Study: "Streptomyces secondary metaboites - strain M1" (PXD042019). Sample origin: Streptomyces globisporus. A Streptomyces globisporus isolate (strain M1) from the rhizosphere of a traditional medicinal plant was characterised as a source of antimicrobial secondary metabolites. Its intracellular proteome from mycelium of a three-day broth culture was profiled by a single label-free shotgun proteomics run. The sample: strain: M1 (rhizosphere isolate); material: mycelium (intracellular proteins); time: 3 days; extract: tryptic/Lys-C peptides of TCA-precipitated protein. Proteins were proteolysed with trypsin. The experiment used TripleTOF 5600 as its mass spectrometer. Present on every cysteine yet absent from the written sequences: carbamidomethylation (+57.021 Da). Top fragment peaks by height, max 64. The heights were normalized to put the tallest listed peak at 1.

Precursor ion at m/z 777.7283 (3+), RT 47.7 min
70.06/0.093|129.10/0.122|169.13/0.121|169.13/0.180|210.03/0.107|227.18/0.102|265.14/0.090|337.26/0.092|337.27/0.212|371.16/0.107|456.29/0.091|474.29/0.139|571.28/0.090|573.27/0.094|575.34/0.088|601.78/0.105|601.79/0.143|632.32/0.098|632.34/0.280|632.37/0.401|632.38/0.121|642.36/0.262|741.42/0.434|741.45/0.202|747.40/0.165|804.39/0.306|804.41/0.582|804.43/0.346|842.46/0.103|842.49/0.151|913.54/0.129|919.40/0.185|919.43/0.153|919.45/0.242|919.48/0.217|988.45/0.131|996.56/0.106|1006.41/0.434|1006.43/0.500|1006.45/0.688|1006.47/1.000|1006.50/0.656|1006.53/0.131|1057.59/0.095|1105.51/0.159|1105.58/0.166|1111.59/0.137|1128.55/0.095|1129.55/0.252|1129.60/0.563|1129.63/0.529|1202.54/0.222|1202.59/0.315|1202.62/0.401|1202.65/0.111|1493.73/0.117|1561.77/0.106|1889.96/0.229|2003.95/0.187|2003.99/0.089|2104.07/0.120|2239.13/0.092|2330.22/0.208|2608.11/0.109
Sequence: KIVDWVTATDPVSDGDGTWLR
Match probability: 0.99
Close rivals: -
Molecular formula: C104H159N27O34; Monoisotopic mass: 2330.1543 Da; Precursor error: +3.8 ppm; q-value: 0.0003; Precursor neutral mass: 2330.163 Da; Residues whose order the peaks leave open: K1-W5, A8-D10, G15-D16, G17-T18, W19-R21
Assignments: 474.29 y3; 632.34 y5; 804.41 y7; 919.43 y8; 1006.45 y9; 1105.51 y10; 1202.59 y11; 601.79 y11 2+; 642.36 b5; 741.42 b6; 842.49 b7; 1129.60 b10; 988.45 y9-H2O; 996.56 b9-H2O; 1111.59 b10-H2O; 70.06 P immonium